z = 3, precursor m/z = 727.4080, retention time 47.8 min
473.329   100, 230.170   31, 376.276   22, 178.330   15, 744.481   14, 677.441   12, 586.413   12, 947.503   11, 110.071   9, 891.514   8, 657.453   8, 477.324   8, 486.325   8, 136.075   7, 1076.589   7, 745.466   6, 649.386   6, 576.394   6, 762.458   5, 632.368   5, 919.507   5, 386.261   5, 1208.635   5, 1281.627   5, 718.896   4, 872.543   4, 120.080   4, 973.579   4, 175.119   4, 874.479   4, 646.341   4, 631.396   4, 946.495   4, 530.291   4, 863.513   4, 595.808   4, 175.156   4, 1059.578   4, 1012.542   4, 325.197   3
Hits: {"QK(tmt)YLEANMTQSALPK(tmt)": 0.99}
Mods: a TMT 6/10/11-plex tag on K2 and a TMT 6/10/11-plex tag on K15
Molecular formula: C91[13C]8H164N22[15N]2O28S
Calculated mass: 2179.2077 Da
Mass error: -2.5 ppm
Bond coverage: 11 of 14
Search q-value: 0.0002
Source protein: Obg-like ATPase 1 (OLA1, Q9NTK5)
Residues: 280-294
Taxon: Homo sapiens
Peak identities:
376.276: y1
473.329: y2
586.413: y3
657.453: y4
744.481: y5
872.543: y6
973.579: y7
486.325: b2
649.386: b3
325.197: b3^2+
891.514: b5
1076.589: b7
632.368: b3-17
874.479: b5-17
1059.578: b7-17
530.291: b7-17^2+
595.808: b8-17^2+
863.513: a5
136.075: immonium Y
230.170: whole tag

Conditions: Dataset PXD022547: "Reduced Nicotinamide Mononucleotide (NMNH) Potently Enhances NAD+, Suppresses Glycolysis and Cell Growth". Sample species: Homo sapiens. Recorded for this sample: material: cultured cells. Protein cleavage by trypsin. Precursors were fragmented using HCD; instrument: Orbitrap Fusion Lumos.